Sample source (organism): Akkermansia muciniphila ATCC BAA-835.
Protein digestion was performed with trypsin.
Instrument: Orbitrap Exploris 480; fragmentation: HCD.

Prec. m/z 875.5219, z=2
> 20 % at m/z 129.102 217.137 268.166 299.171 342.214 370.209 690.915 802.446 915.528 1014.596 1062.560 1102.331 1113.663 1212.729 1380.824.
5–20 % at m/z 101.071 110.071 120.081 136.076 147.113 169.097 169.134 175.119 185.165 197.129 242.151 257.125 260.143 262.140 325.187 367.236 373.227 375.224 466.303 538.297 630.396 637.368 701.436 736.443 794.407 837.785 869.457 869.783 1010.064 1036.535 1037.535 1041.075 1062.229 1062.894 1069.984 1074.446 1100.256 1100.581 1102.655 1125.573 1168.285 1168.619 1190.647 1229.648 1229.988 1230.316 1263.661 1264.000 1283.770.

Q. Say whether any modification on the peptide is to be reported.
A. No reportable modification.

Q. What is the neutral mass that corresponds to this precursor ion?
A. The value is 1749.029 Da, the product of (m/z − 1.00728) and 2.

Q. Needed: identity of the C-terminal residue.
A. Arginine [R].

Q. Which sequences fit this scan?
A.
1. AGLGAPAVVVIGDVVKER (90%)

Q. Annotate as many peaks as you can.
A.
- 101.07: a2
- 169.10: int AP
- 175.12: y1
- 242.15: b3
- 268.17: int PAV
- 299.17: b4
- 342.21: a5
- 367.24: int PAVV
- 370.21: b5
- 466.30: int PAVVV
- 538.30: b7
- 630.40: y5
- 637.37: b8
- 690.92: y13^2+
- 736.44: b9
- 802.45: y7
- 915.53: y8
- 1014.60: y9
- 1113.66: y10
- 1212.73: y11
- 1283.77: y12
- 1380.82: y13

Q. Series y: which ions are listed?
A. y1, y5, y7, y8, y9, y10, y11, y12 and y13.

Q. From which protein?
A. uroporphyrinogen-III C-methyltransferase (Amuc_0896, B2UQJ4), residues 224 to 241.